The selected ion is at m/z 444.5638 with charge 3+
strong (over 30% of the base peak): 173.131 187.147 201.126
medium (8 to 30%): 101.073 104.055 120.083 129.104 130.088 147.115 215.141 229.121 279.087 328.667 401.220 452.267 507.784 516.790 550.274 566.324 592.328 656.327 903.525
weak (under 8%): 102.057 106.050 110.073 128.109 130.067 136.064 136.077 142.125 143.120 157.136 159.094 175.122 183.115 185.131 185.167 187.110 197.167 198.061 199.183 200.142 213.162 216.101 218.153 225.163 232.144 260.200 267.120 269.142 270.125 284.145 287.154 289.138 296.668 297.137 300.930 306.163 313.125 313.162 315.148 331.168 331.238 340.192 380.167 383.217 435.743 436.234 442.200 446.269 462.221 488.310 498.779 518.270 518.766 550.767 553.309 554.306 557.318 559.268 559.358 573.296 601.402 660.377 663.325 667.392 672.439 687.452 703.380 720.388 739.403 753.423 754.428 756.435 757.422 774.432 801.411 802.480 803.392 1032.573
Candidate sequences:
1. TIQWFPGHM[Oxidation]AK: 98%
Elemental formula: C62H90N16O15S
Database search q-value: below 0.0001
Measured neutral mass: 1330.670 Da
What each peak is: 101.073 -> imm. Q, 104.055 -> imm. M, 110.073 -> imm. H, 120.083 -> imm. F, 129.104 -> y1-H2O, 130.088 -> y1-NH3, 147.115 -> y1, 159.094 -> imm. W, 187.147 -> a2, 200.142 -> y2-H2O, 201.126 -> y2-NH3, 215.141 -> b2, 218.153 -> y2, 296.668 -> y6-CH4SO^2, 328.667 -> y6^2, 462.221 -> internal QWF, 550.767 -> y9-NH3^2, 559.268 -> y5, 592.328 -> y6-CH4SO, 656.327 -> y6, 739.403 -> y7-CH4SO, 803.392 -> y7
Probable second peptide in the scan: SLVETDKIDLAK, charge 3, m/z 444.59; its peaks: 331.238 -> y3, 446.269 -> y4, 687.452 -> y6, 802.480 -> y7, 903.525 -> y8, 1032.573 -> y9

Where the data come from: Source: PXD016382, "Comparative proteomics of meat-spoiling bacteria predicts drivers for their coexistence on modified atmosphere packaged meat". Sample conditions: material: bacterial cells; medium: meat simulation medium; time: exponential growth phase. The proteins underwent trypsin digestion. Spectra were acquired by HCD fragmentation; the instrument was Q Exactive HF-X.